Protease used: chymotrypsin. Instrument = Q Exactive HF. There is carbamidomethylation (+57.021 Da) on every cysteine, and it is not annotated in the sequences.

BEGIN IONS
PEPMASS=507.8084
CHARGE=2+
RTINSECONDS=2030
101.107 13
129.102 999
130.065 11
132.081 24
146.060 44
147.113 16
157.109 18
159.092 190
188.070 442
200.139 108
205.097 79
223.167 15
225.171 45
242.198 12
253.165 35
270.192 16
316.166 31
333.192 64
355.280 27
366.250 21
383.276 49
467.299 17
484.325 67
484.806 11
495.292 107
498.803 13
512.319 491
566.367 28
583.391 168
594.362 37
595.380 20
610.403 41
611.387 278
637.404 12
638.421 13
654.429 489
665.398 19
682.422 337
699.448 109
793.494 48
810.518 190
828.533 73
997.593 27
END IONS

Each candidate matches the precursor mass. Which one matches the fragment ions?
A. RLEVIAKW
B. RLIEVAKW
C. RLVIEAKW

B; RLIEVAKW. Matched ions (b and y): 6 for A, 8 for B and 6 for C.

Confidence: secure, 99%
Assigned peaks:
immonium K 101.107
immonium W 159.092
internal AK 200.139
y1 205.097
a2 242.198
b2-NH3 253.165
b2 270.192
y2-NH3 316.166
y2 333.192
a3 355.280
b3-NH3 366.250
b3 383.276
a4 484.325
b4-NH3 495.292
precursor-H2O^2+ 498.803
b4 512.319
a5 583.391
b5-NH3 594.362
b5 611.387
a6 654.429
b6-NH3 665.398
b6 682.422
b7-NH3 793.494
b7 810.518